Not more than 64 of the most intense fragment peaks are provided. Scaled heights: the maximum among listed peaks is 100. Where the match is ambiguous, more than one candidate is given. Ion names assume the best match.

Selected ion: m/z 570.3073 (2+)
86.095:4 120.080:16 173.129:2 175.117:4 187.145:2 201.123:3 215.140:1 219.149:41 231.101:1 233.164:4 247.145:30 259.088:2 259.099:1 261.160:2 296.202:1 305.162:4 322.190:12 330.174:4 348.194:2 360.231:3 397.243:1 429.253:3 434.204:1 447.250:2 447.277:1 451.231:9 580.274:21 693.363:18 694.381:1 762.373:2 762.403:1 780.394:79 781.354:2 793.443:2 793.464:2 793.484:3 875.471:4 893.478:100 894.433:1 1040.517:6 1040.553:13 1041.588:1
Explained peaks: y1 +R at 175.12, y2 +F at 322.19, y3 +E at 451.23, y4 +E at 580.27, y5 +I at 693.36, y6 +S at 780.39, y7 +L at 893.48, y7++ at 447.25, y8 +F at 1040.55, b2 +VF at 247.15, b3 +L at 360.23, y2-NH3 at 305.16, y3-NH3 at 434.20, y6-H2O at 762.37, y7-H2O at 875.47, b4-H2O at 429.25, a2 at 219.15, int LS-CO at 173.13, int LS at 201.12, int FL-CO at 233.16, int FL at 261.16, int FLS at 348.19, L/I immonium at 86.10, F immonium at 120.08
Proposed peptides:
* VFLSIEEFR, secure
Chemical formula: C54H82N12O15
Theoretical neutral mass: 1138.6023 Da
Precursor error: -1.9 ppm
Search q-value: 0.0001
Protein: LINE-1 type transposase domain-containing protein 1 (L1TD1, Q5T7N2)
Residues: 839-847
Neutral mass: 1138.600 Da

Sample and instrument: The analysed material came from Homo sapiens. Sample details: material: induced pluripotent stem cells; strain: 32R1-P32. Protease for the digest: trypsin. MS used: TripleTOF 5600.